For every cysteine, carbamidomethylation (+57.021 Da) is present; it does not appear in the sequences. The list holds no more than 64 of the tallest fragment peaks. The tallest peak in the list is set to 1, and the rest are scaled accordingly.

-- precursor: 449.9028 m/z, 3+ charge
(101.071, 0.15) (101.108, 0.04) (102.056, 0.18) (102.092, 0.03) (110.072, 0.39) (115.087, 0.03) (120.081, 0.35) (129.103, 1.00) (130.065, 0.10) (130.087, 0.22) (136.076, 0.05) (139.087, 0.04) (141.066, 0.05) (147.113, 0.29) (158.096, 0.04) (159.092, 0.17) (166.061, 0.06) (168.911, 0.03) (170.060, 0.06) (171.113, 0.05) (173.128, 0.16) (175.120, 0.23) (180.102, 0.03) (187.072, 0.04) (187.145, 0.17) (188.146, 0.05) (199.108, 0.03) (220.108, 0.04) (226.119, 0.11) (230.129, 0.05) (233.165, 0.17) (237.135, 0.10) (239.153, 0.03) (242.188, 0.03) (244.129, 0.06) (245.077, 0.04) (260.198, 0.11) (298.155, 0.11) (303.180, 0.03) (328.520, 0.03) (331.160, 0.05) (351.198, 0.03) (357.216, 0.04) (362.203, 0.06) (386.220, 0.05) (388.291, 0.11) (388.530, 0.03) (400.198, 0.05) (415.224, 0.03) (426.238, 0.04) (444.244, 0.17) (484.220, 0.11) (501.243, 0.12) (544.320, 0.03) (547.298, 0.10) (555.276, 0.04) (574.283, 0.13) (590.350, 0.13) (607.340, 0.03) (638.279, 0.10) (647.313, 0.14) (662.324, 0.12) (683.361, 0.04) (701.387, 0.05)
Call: KWADEQSDKIK
Probability: 99%
Molecular formula: C59H94N16O20
Theoretical neutral mass: 1346.6830 Da
Explained intensity: 48%
Bonds covered: 7 of 10
Precursor neutral mass: 1346.687 Da
Marked peaks: imm(Q) = 101.071; a1 = 101.108; imm(E) = 102.056; y1-H2O = 129.103; y1-NH3 = 130.087; y1 = 147.113; b2^2 = 158.096; imm(W) = 159.092; y2-H2O = 242.188; y2 = 260.198; b2-NH3 = 298.155; int SDK = 331.160; y6-NH3^2 = 351.198; int DKI = 357.216; b3 = 386.220; y3 = 388.291; y7-H2O^2 = 415.224; int SDKI = 444.244; b4-NH3 = 484.220; b4 = 501.243; y5 = 590.350; y6-NH3 = 701.387

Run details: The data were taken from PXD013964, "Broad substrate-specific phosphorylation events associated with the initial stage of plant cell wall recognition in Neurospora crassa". Sample origin: Neurospora crassa. The sample: strain: FGSC 2489; genotype: wild type; medium: Vogel's salts, pre-grown on 2% sucrose; treatment: D-xylose; dose: 2 mM; time: 2 minute. The sample was digested using trypsin. Data acquired on Q Exactive.